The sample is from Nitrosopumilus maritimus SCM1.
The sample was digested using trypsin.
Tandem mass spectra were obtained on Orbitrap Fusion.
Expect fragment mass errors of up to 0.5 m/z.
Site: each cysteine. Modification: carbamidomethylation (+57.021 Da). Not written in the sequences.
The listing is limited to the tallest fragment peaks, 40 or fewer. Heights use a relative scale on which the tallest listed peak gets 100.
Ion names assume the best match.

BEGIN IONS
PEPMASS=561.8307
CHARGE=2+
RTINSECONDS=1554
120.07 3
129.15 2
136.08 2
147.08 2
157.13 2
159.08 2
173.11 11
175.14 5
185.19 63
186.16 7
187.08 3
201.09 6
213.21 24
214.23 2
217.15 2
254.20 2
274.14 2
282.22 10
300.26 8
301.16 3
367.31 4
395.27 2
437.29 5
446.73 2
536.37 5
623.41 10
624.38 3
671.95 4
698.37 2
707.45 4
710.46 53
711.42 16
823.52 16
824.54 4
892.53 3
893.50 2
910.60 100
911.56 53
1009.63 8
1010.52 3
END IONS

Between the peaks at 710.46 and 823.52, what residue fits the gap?
gap=113.06; residue=leucine or isoleucine (L/I); residue mass=113.08

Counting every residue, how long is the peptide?
10 residues in total.

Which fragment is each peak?
910.60: y8; 185.19: a2; 710.46: y6; 911.56: y8 M+1; 213.21: b2; 711.42: y6 M+1; 823.52: y7; 282.22: b3-H2O; 623.41: y5; 300.26: b3; 1009.63: y9; 536.37: y4; 437.29: y3; 175.14: y1; 824.54: y7 M+1; 892.53: y8-H2O; 624.38: y5 M+1; 1010.52: y9 M+1; 136.08: imm(Y); 395.27: b4-H2O; 274.14: y2; 157.13: y1-H2O

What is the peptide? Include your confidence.
LVSISSVYVR (0.99)

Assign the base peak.
m/z 910.60 corresponds to y8, i.e. the last 8 residues (SISSVYVR), charge 1+.